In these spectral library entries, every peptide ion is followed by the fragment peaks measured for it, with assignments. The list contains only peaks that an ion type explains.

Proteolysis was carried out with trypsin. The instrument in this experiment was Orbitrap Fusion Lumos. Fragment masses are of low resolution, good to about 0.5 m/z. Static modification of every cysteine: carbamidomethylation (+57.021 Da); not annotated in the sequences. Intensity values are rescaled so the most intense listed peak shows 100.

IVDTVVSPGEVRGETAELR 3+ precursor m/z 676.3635
185.16:8% = a2+
213.24:4% = b2+
288.27:4% = y2+
328.26:2% = b3+
411.32:3% = b4-H2O+
429.34:4% = b4+
510.43:3% = b5-H2O+
515.83:4% = y9++
528.35:2% = b5+
589.40:2% = y5+
627.43:2% = b6+
657.58:12% = y12++
670.49:3% = prec-H2O+++
701.14:26% = y13++
750.70:73% = y14++
800.21:20% = y15++
850.72:26% = y16++
908.25:100% = y17++
948.64:2% = y18-H2O++
957.73:14% = y18++
Est. probability: 0.99

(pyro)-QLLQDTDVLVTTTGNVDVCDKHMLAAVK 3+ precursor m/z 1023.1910
338.26:19% = b3+
466.32:19% = b4+
581.40:21% = b5+
682.41:31% = b6+
769.49:25% = y7+
779.45:23% = b7-H2O+
797.44:29% = b7+
829.20:28% = y15++
879.67:31% = y16++
897.55:36% = y8+
929.85:33% = y17++
971.85:18% = y18-H2O++ or y18-NH3++
980.80:100% = y18++
1012.69:25% = y9+
1029.94:34% = y19++
1086.87:78% = y20++
1091.61:23% = b10-NH3+
1172.62:38% = y10+
1193.90:31% = y22++
1244.39:25% = y23++
1271.70:31% = y11+
1301.93:35% = y24++
1386.69:57% = y12+
1485.83:19% = y13+
1656.86:37% = y15+
1757.86:24% = y16+
1859.00:18% = y17+
1960.01:28% = y18+
Est. probability: 0.99

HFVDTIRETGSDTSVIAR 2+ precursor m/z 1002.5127
175.12:8% = y1+
285.20:8% = b2+
359.24:6% = y3+
499.36:7% = b4+
646.46:48% = y6+
753.66:69% = y14++
773.89:10% = b14++
823.69:9% = b15++
860.55:10% = y16++
869.63:7% = b7+
880.22:9% = b16++
905.53:8% = y9+
915.44:7% = b17++
933.88:6% = y17++
993.83:100% = prec-H2O++
1135.60:13% = y11+
1274.72:10% = y12-NH3+
1358.65:68% = b12+
1488.84:9% = y14-NH3+
1603.86:11% = y15-NH3+
1645.81:8% = b15+
1702.89:14% = y16-NH3+
1801.96:10% = a17+
1829.92:19% = b17+
1849.01:9% = y17-H2O+
Est. probability: 0.99

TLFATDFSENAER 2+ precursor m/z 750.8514
175.24:7% = y1+
187.25:33% = a2+
215.20:24% = b2+
362.27:12% = b3+
489.24:11% = y4+
618.40:9% = y5+
705.37:32% = y6+
852.46:50% = y7+
950.51:8% = y8-NH3+
967.44:62% = y8+
1050.47:8% = y9-H2O+
1068.52:100% = y9+
1121.54:14% = y10-H2O+
1139.53:90% = y10+
1268.58:11% = y11-H2O+
1286.59:91% = y11+
Est. probability: 0.99